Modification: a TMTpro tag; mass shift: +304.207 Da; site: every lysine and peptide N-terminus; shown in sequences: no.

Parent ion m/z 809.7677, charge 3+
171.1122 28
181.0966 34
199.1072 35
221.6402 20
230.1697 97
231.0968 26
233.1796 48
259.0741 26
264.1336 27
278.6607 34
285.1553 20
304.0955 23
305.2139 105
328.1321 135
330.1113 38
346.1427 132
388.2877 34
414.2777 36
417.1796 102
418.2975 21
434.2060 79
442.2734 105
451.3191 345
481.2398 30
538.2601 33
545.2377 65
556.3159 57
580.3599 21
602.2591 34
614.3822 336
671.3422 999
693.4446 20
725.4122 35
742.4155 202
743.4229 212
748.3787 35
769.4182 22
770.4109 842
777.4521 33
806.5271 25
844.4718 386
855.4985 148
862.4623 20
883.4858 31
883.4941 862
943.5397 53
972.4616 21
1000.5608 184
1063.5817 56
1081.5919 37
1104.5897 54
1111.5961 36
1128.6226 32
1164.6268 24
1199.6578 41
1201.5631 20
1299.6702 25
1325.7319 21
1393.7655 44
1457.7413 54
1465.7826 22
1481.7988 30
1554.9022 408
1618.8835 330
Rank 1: HNDVIPTM(ox)AQGVTEYK
Confidence: secure, 99%
Alternative assignments: none found
Formula: C94[13C]14H173N23[15N]4O33S
Calculated monoisotopic mass: 2426.2761 Da
Share of listed intensity explained: 78%
Cleavages seen: 14 of 15
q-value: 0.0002
Taxon: Mus musculus
Order not shown by the fragments: P6-T7
Peak labels: 451.3191 is y1, 614.3822 is y2, 743.4229 is y3, 844.4718 is y4, 943.5397 is y5, 1000.5608 is y6, 1128.6226 is y7, 1199.6578 is y8, 442.2734 is b1, 221.6402 is b1^2, 556.3159 is b2, 278.6607 is b2^2, 671.3422 is b3, 770.4109 is b4, 883.4941 is b5, 1081.5919 is b7, 1299.6702 is b9, 725.4122 is y3-H2O, 1111.5961 is y7-NH3, 1063.5817 is b7-H2O, 1164.6268 is b8-CH4SO, 414.2777 is a1, 742.4155 is a4, 855.4985 is a5, 171.1122 is internal PT-CO, 181.0966 is internal PT-H2O, 199.1072 is internal PT, 231.0968 is internal TE, 285.1553 is internal QGV, 328.1321 is internal PTM(ox)-H2O, 346.1427 is internal PTM(ox), 417.1796 is internal PTM(ox)A, 545.2377 is internal PTM(ox)AQ, 602.2591 is internal PTM(ox)AQG, 305.2139 is intact tag

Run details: The sample was obtained from Mus musculus. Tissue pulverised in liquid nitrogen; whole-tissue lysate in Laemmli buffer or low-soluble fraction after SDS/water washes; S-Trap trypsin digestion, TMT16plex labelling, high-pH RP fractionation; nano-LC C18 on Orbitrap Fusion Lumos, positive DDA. Sample conditions: strain: C57BL/6J; genotype: wild type; mixed in run: ages 6, 15, 24 and 30 months. The sample was digested using trypsin. Instrument = Orbitrap Fusion Lumos.